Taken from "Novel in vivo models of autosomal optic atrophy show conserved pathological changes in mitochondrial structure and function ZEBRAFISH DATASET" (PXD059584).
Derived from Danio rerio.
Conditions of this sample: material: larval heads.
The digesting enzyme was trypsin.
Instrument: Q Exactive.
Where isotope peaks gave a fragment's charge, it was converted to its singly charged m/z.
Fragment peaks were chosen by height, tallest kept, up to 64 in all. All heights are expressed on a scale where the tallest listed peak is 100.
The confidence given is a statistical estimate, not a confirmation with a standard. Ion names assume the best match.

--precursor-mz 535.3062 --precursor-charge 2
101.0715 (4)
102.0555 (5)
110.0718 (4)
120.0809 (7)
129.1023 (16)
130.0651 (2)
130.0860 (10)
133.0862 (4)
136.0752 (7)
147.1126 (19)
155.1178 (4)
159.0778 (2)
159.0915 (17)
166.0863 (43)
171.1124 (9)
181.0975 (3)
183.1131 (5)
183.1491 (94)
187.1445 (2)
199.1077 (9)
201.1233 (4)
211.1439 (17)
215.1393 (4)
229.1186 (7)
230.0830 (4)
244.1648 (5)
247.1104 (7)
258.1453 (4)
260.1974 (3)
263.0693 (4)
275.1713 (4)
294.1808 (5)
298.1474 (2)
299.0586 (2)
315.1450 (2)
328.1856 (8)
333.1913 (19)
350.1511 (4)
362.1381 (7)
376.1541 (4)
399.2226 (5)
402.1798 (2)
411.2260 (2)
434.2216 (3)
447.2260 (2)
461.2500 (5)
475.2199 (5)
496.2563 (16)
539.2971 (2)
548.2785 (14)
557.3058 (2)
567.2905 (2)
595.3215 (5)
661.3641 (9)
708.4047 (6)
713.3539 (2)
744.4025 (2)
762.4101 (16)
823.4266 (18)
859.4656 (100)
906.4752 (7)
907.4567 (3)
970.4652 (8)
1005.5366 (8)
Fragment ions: 147.11 (y1); 275.17 (y2); 461.25 (y3); 548.28 (y4); 661.36 (y5); 762.41 (y6); 859.47 (y7); 211.14 (b2); 129.10 (y1-H2O); 130.09 (y1-NH3); 258.15 (y2-NH3); 744.40 (y6-H2O); 906.48 (b8-NH3); 183.15 (a2); 171.11 (PT-CO internal); 181.10 (PT-H2O internal); 183.11 (IS-H2O internal); 187.14 (TI-CO internal); 199.11 (PT internal); 201.12 (IS internal); 215.14 (TI internal); 315.15 (WQ internal); 399.22 (PTIS internal); 402.18 (SWQ internal); 101.07 (imm. Q); 159.09 (imm. W)
Rank 1: PIPTISWQK
Chance of being right: 99%
Competing matches: none
Modifications: none
Chemical formula: C51H80N12O13
Theoretical neutral mass: 1068.5968 Da
Precursor mass error: +1.0 ppm
Cleavages seen: 7 of 8
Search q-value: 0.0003
From protein: Titin isoform X1 (ttn.1, A0AC58GHJ4)
Species: Danio rerio
Measured neutral mass: 1068.598 Da
Residues whose order the peaks leave open: P1-I2